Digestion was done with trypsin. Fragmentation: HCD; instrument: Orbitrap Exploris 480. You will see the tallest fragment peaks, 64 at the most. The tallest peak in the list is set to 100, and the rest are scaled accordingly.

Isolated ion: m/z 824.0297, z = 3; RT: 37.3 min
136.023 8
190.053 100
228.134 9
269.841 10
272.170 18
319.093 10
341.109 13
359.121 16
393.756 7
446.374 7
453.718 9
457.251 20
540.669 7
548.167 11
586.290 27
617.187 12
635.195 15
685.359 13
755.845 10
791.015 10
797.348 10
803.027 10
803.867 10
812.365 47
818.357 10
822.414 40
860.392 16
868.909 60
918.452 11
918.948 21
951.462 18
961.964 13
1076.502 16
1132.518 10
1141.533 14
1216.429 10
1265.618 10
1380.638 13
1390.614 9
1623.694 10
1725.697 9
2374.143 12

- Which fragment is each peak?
  272.17 -> y_2, 457.25 -> y_4, 586.29 -> y_5, 685.36 -> y_6, 822.41 -> y_7, 951.46 -> y_8, 1265.62 -> y_11, 1380.64 -> y_12, 812.37 -> y_14^2, 868.91 -> y_15^2, 918.45 -> y_16^2, 961.96 -> y_17^2, 1076.50 -> y_19^2, 190.05 -> b_1, 319.09 -> b_2, 548.17 -> b_4, 635.20 -> b_5, 803.87 -> y_14-17^2, 860.39 -> y_15-17^2, 1132.52 -> y_20-17^2, 617.19 -> b_5-18, 818.36 -> parent-17^3, 228.13 -> internal-LN, 341.11 -> internal-EDN-18, 359.12 -> internal-EDN, 918.95 -> y_16^2 M+1

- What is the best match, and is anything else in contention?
  [Acetyl]-M[Oxidation]EDNSVLNEDSNLEHVEGQPR, 0.99

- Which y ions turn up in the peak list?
  y2, y4, y5, y6, y7, y8, y11, y12, y14, y15, y16, y17 and y19.

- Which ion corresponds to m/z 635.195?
  m/z 635.195, ion b_5, the first 5 residues (MEDNS), charge 1+.

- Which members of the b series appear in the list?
  b1, b2, b4 and b5.

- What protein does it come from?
  Spindle-defective protein 5 (spd-5, P91349), residues 1 to 21.